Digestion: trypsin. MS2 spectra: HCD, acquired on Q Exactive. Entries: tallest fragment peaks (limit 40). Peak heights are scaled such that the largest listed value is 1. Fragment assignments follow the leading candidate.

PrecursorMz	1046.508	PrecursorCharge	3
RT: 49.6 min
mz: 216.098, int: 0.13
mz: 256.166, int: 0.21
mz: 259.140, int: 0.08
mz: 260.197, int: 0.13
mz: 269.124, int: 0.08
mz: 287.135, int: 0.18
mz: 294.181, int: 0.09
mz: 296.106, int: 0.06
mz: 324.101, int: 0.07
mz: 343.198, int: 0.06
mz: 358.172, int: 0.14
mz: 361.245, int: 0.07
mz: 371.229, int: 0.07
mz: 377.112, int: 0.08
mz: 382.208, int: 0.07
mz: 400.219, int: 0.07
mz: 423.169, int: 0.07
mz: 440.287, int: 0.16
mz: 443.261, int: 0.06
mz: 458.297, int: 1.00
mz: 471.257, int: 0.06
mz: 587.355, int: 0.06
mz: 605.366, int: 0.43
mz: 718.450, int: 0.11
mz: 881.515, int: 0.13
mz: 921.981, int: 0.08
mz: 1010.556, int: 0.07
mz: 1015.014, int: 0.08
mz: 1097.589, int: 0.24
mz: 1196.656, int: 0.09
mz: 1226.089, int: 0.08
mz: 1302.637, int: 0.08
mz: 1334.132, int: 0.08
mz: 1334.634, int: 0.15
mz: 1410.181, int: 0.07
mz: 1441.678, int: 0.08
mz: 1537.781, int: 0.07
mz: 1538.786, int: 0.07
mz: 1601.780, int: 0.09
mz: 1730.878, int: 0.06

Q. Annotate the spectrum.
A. 260.197 is y2 +LK; 361.245 is y3 +T; 458.297 is y4 +P; 605.366 is y5 +F; 718.450 is y6 +I; 881.515 is y7 +Y; 1010.556 is y8 +E; 1097.589 is y9 +S; 1196.656 is y10 +V; 1601.780 is y13 +EEM[Oxidation]; 921.981 is y15++ +LK; 1015.014 is y17++ +AD; 1226.089 is y20++ +C[Carbamidomethyl]YV; 1334.132 is y22++ +SE; 1441.678 is y25++ +SGA; 256.166 is b3 +AIA; 343.198 is b4 +S; 400.219 is b5 +G; 471.257 is b6 +A; 440.287 is y4-H2O; 587.355 is y5-H2O; 294.181 is y5-H2O++; 1537.781 is y13-CH4SO; 382.208 is b5-H2O; 443.261 is a6; 216.098 is int(ASG); 287.135 is int(ASGA); 296.106 is int(C[Carbamidomethyl]Y-CO); 324.101 is int(C[Carbamidomethyl]Y); 371.229 is int(LKE); 377.112 is int(SEC[Carbamidomethyl]); 423.169 is int(C[Carbamidomethyl]YV); 1334.634 is y22++ isotope; 1538.786 is y13-CH4SO isotope

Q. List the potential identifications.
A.
* AIASGASEC[Carbamidomethyl]YVADLKEEM[Oxidation]VSEYIFPTLK, 0.99

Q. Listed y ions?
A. y2, y3, y4, y5, y6, y7, y8, y9, y10, y13, y15, y17, y20, y22 and y25.

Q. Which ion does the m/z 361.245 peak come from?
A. m/z 361.245, ion y3, the last 3 residues (TLK), charge 1+.

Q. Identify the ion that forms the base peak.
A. It is y4 at m/z 458.297: the last 4 residues (PTLK), charge 1+.

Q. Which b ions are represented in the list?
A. b3, b4, b5 and b6.